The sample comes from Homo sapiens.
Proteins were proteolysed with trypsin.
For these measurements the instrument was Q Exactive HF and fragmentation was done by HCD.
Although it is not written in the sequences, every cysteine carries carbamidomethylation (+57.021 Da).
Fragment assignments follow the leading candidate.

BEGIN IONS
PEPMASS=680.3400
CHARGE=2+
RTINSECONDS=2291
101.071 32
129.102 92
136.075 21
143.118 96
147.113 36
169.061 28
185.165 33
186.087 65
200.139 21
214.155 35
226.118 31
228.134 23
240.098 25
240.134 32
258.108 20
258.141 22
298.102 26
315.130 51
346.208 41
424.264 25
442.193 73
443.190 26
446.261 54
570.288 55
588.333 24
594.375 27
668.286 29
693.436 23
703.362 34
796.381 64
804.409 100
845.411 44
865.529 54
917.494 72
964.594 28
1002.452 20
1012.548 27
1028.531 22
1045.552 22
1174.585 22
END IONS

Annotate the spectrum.
804.41: y_7, 129.10: y_1-H2O, 917.49: y_8, 186.09: b_2, 315.13: b_3, 346.21: y_3, 147.11: y_1, 703.36: y_6, 101.07: imm. Q, 169.06: b_2-NH3, 298.10: b_3-NH3, 443.19: b_4, 588.33: y_5, 1028.53: y_9-NH3, 1174.59: y_10, 1045.55: y_9

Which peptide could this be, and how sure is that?
ANEQLTDELAQK (firm)

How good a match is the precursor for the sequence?
Theoretical m/z = 680.3412, thus error = -1.7 ppm.